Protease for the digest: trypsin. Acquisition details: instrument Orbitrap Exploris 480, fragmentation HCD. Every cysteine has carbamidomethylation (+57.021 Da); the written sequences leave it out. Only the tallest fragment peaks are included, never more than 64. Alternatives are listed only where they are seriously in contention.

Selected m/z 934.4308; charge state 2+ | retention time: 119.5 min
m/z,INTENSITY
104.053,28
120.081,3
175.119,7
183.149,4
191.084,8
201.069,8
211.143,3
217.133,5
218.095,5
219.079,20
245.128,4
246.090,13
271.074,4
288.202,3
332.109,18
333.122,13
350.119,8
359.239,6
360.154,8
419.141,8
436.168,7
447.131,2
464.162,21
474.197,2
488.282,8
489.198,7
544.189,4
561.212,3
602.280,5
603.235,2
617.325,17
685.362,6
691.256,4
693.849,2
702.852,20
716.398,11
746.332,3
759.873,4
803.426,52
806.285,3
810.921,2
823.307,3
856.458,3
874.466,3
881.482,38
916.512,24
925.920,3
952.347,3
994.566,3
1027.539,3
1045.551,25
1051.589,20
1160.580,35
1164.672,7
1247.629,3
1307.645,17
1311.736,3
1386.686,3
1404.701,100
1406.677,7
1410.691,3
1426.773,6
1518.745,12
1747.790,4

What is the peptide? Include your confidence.
MSMNPFDEISVEEALR
Reliability: secure, 99%
Alternative assignments: none in contention

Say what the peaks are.
y12 at 1404.701, y7 at 803.426, y10 at 1160.580, immonium M at 104.053, y9 at 1045.551, y8 at 916.512, b4 at 464.162, b2 at 219.079, y12 2+ at 702.852, b3-H2O at 332.109, y11 at 1307.645, y5 at 617.325, int MN at 246.090, int SMN at 333.122, y13 at 1518.745, y6 at 716.398, y4 at 488.282, int PFD at 360.154, b2-H2O at 201.069, a2 at 191.084, b3 at 350.119, y1 at 175.119, int PFDE at 489.198, a4 at 436.168, y3 at 359.239, int PF-CO at 217.133, int PFDEI at 602.280, int MN-CO at 218.095, y13 2+ at 759.873, int PF at 245.128, b5-NH3 at 544.189, b6-NH3 at 691.256, b7-NH3 at 806.285, y9-H2O at 1027.539, y2 at 288.202, y12-H2O at 1386.686, immonium F at 120.081, b8 at 952.347, b7 at 823.307, precursor-NH3 2+ at 925.920, b5 at 561.212, int NPFD at 474.197, y12-H2O 2+ at 693.849
Apparently also in the isolation window: IAGTVDFIGIPVPNAVER, charge 2, m/z 934.52; its peaks: y6 at 685.362, b9 at 874.466, y8 at 881.482, y9 at 994.566, y10 at 1051.589, y11 at 1164.672, y12 at 1311.736, y13 at 1426.773